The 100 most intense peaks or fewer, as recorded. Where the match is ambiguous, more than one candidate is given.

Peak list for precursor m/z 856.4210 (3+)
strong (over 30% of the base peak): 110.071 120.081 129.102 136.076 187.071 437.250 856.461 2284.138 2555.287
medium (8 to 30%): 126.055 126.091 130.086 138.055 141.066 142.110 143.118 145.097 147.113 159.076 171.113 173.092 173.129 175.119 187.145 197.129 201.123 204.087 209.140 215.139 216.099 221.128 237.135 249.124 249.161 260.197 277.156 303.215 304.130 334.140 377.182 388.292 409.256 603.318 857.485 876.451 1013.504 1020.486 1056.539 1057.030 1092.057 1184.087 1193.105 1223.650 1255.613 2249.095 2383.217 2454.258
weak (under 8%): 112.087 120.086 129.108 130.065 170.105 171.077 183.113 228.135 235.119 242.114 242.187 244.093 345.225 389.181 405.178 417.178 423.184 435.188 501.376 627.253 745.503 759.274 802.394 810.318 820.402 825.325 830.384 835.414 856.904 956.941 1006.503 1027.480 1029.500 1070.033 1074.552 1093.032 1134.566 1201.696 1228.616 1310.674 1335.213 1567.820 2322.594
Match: none found
Neutral mass: 2566.241 Da

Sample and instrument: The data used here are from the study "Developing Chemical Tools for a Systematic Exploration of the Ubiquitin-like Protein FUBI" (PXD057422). Sample: Homo sapiens. Sample conditions: strain: HEK293T; material: cell lysate pulldown; extract: neutravidin affinity pulldown. Proteins were subjected to digestion with trypsin. Which instrument? Orbitrap Exploris 480. These are deconvoluted peaks, so an ion of higher charge, the precursor included, can appear at its 1+ m/z.